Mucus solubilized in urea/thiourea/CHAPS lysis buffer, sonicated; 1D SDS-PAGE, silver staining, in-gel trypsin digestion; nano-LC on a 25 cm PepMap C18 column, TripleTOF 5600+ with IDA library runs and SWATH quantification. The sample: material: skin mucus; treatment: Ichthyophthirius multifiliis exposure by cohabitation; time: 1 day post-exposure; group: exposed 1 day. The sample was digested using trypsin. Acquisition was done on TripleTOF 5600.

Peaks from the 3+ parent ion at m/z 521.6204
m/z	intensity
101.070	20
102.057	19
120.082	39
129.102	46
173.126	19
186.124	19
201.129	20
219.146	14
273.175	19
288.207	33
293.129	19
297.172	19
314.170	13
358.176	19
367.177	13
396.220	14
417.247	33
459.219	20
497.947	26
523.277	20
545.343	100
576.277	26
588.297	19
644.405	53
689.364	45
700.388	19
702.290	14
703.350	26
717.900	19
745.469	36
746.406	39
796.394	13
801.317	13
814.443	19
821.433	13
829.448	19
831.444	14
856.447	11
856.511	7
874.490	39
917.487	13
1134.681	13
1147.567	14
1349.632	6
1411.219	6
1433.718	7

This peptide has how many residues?
Its length is 14 residues.

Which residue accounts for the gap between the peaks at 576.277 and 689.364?
The spacing of 113.087 matches leucine or isoleucine (L/I), whose residue mass is 113.084.

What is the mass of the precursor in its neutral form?
1561.839 Da, where the mass equals 3 times (m/z − 1.00728).

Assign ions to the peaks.
ion	m/z
a2	101.070
imm F	120.082
internal-GK	186.124
y4++	273.175
y2	288.207
internal-GGKD	358.176
y3	417.247
y13+++	497.947
y4	545.343
b6	576.277
y5	644.405
b7	689.364
y12++	717.900
y6	745.469
y13++	746.406
y7	874.490

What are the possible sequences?
AGGKDFLETVKELR, 0.99